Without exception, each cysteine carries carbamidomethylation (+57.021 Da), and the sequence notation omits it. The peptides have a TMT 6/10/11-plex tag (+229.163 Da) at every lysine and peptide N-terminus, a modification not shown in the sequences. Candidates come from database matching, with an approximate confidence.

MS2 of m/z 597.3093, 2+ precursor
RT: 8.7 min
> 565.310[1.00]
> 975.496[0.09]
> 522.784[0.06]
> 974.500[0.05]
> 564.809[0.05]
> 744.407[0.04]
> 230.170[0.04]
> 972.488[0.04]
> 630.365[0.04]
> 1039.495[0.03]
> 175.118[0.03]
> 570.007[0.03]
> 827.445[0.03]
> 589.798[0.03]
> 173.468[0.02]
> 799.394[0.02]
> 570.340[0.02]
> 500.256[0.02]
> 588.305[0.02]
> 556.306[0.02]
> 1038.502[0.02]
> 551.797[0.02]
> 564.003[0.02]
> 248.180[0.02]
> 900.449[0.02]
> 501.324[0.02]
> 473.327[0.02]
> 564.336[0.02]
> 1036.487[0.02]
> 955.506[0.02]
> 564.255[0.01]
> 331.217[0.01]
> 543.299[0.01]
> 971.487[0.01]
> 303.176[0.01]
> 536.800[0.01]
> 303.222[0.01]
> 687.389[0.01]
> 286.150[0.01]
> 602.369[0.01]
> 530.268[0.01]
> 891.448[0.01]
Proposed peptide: TGLEGGM[Oxidation]QR (90%)
Mods: oxidation on M7 | Formula: C45[13C]4H85N14[15N]O17S | Precursor error: -2.7 ppm | Explained intensity: 68% | From protein: Amine oxidase (CTHT_0016800, G0S2D0) | Location: 693-701 | Organism: Chaetomium thermophilum | Observed mass: 1192.604 Da
Fragment matches: 175.118 [y1]; 303.176 [y2]; 564.255 [y5]; 331.217 [b1]; 501.324 [b3]; 630.365 [b4]; 687.389 [b5]; 744.407 [b6]; 891.448 [b7]; 286.150 [y2-NH3]; 500.256 [y5-CH4SO]; 827.445 [b7-CH4SO]; 955.506 [b8-CH4SO]; 303.222 [a1]; 473.327 [a3]; 602.369 [a4]; 565.310 [precursor-CH4SO^2+]; 588.305 [precursor-H2O^2+]; 230.170 [cleaved tag]

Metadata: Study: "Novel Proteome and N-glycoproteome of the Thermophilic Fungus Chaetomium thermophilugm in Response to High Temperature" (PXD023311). Sample from Thermochaetoides thermophila. Recorded for this sample: strain: CGMCC 3.17990; material: mycelium; medium: CCM medium; time: 3 days growth; temperature: 30, 50 and 55 °C mixed in one TMT set; fraction: 18. Digestion: trypsin. Instrument = Q Exactive Plus; fragmentation = HCD.